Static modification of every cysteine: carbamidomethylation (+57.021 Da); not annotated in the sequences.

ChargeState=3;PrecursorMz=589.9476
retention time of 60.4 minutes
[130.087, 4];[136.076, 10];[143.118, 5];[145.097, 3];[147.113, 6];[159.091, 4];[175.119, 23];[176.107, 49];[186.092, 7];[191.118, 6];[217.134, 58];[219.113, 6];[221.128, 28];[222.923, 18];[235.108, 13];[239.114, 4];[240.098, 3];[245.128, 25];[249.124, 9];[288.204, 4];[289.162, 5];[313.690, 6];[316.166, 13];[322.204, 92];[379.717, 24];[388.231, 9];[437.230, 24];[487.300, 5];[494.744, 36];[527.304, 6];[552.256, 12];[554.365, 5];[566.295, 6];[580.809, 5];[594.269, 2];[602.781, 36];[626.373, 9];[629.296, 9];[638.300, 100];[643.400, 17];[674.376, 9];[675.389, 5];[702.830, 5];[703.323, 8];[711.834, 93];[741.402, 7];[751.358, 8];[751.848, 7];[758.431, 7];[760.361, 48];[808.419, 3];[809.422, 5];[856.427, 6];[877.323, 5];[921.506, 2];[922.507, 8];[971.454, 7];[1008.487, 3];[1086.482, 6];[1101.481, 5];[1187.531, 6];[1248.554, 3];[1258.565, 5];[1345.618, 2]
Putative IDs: {"FTPFATDDDDVRVNR": "near certain, 99%"}
Formula: C76H114N22O27
Calculated mass: 1766.8224 Da
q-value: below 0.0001
Protein match: Alpha-amylase/subtilisin inhibitor (KK1_005895, A0A151U1V6)
Observed mass: 1766.821 Da
Residues the ladder does not order: F1-T2, V11-R12
Assigned peaks: 175.119 = y1 | 289.162 = y2 | 388.231 = y3 | 643.400 = y5 | 322.204 = y5²⁺ | 758.431 = y6 | 379.717 = y6²⁺ | 437.230 = y7²⁺ | 494.744 = y8²⁺ | 552.256 = y9²⁺ | 602.781 = y10²⁺ | 638.300 = y11²⁺ | 711.834 = y12²⁺ | 760.361 = y13²⁺ | 249.124 = b2 | 527.304 = y4-NH3 | 626.373 = y5-NH3 | 313.690 = y5-NH3²⁺ | 741.402 = y6-NH3 | 856.427 = y7-NH3 | 971.454 = y8-NH3 | 1086.482 = y9-NH3 | 1187.531 = y10-NH3 | 594.269 = y10-NH3²⁺ | 1258.565 = y11-NH3 | 629.296 = y11-H2O²⁺ | 702.830 = y12-H2O²⁺ | 703.323 = y12-NH3²⁺ | 751.358 = y13-H2O²⁺ | 751.848 = y13-NH3²⁺ | 221.128 = a2 | 191.118 = int FA-CO | 217.134 = int PF-CO | 219.113 = int FA | 245.128 = int PF | 316.166 = int PFA

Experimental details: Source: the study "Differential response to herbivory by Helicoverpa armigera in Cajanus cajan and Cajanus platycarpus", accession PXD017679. The specimen is from Cajanus cajan. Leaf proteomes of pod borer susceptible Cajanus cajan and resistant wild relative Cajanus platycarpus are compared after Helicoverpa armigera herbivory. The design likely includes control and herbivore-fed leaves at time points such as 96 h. Experimental condition: material: leaf. Protease used: trypsin. Mass spectrometer used: Q Exactive HF.